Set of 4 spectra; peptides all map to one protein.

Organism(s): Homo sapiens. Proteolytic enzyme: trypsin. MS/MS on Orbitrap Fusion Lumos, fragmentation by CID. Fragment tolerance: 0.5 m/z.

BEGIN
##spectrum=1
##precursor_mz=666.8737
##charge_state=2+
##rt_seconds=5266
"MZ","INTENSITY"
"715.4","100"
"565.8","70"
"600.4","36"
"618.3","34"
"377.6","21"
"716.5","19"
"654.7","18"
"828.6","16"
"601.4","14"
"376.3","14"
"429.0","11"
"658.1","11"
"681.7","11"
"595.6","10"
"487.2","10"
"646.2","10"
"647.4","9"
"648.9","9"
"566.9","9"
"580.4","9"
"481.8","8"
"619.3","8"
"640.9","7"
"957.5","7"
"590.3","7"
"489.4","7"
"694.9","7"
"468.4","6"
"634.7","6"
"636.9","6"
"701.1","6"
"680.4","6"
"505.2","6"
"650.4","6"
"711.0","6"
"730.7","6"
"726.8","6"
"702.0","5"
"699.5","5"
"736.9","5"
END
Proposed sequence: SC(cam)GSLLPELK(tmt), confident, 99%
Peak annotations: 376.3 is y1, 489.4 is y2, 715.4 is y4, 828.6 is y5, 505.2 is b5, 618.3 is b6, 957.5 is b9, 487.2 is b5-H2O, 590.3 is a6, 600.4 is y3-H2O or b6-H2O, 658.1 is prec-H2O²⁺, 619.3 is b6 iso1, 716.5 is y4 iso1

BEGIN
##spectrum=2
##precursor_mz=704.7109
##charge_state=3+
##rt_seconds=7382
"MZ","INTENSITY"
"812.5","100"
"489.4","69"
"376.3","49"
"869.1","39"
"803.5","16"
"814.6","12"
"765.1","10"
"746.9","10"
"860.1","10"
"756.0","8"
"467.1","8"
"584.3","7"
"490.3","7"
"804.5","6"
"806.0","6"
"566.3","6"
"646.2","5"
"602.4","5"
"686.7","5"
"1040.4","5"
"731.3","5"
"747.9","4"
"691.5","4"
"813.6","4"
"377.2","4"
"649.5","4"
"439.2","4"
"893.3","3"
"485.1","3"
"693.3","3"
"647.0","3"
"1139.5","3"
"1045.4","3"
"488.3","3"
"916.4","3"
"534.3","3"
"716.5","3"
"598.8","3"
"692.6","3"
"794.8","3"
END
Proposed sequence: EQNIVFNAETYSNLIK(tmt), confident, 99%
Peak annotations: 376.3 is y1, 489.4 is y2, 602.4 is y3, 716.5 is y4, 803.5 is y5, 534.3 is y7²⁺, 598.8 is y8²⁺, 691.5 is y10²⁺, 765.1 is y11²⁺, 814.6 is y12²⁺, 485.1 is b4, 584.3 is b5, 731.3 is b6, 916.4 is b8, 1045.4 is b9, 812.5 is b14²⁺, 869.1 is b15²⁺, 467.1 is b4-H2O, 566.3 is b5-H2O, 646.2 is b11-H2O²⁺, 746.9 is b13-H2O²⁺, 860.1 is b15-H2O²⁺, 756.0 is b13²⁺ or y11-H2O²⁺, 377.2 is y1 iso1, 490.3 is y2 iso1, 804.5 is y5 iso1

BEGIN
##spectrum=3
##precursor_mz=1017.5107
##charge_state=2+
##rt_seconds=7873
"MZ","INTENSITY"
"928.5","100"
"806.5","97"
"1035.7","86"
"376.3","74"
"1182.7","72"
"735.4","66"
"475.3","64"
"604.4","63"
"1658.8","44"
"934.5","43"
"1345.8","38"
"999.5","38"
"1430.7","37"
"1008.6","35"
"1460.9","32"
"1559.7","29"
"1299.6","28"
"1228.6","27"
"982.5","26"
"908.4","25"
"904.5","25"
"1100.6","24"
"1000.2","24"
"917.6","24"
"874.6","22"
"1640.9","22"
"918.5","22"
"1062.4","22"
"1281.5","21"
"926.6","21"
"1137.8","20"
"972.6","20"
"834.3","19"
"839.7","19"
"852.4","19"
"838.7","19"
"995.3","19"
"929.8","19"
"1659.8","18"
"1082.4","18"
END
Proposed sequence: LLMSEDYFTQAMEVK(tmt), confident, 99%
Peak annotations: 376.3 is y1, 475.3 is y2, 604.4 is y3, 735.4 is y4, 806.5 is y5, 934.5 is y6, 1035.7 is y7, 1182.7 is y8, 1345.8 is y9, 1460.9 is y10, 904.5 is y13²⁺, 852.4 is b7, 999.5 is b8, 1100.6 is b9, 1228.6 is b10, 1299.6 is b11, 1430.7 is b12, 1559.7 is b13, 1658.8 is b14, 917.6 is y6-NH3, 834.3 is b7-H2O, 982.5 is b8-NH3, 1281.5 is b11-H2O, 1640.9 is b14-H2O, 1008.6 is prec-H2O²⁺, 1659.8 is b14 iso1

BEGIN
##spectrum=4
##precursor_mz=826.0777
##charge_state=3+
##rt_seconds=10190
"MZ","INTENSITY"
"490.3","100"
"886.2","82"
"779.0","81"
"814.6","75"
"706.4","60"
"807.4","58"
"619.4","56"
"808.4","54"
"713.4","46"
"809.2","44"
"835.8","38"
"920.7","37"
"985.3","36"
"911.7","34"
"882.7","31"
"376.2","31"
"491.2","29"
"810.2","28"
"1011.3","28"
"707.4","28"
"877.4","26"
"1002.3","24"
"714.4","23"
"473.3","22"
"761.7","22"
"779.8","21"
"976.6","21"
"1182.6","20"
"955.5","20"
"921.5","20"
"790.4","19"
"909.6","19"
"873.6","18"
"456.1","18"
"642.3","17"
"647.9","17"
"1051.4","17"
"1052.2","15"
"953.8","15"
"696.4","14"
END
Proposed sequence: NNNIDAAIENIENMLTSENK(tmt), confident, 99%
Peak annotations: 376.2 is y1, 490.3 is y2, 619.4 is y3, 706.4 is y4, 807.4 is y5, 761.7 is y11²⁺, 882.7 is y13²⁺, 953.8 is y15²⁺, 1011.3 is y16²⁺, 456.1 is b4, 642.3 is b6, 955.5 is b9, 1182.6 is b11, 779.0 is b14²⁺, 835.8 is b15²⁺, 886.2 is b16²⁺, 473.3 is y2-NH3, 790.4 is y5-NH3, 873.6 is y13-H2O²⁺, 713.4 is b7 or b13²⁺, 920.7 is y6 or b17-H2O²⁺, 491.2 is y2 iso1, 707.4 is y4 iso1

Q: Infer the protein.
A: Leucine-rich PPR motif-containing protein, mitochondrial (LRPPRC, P42704).

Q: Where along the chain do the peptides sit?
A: SCGSLLPELK (129-138), EQNIVFNAETYSNLIK (1060-1075), LLMSEDYFTQAMEVK (1076-1090), NNNIDAAIENIENMLTSENK (1190-1209).

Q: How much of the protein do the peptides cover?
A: The peptides include 61 of the 1394 residues of the protein (4%).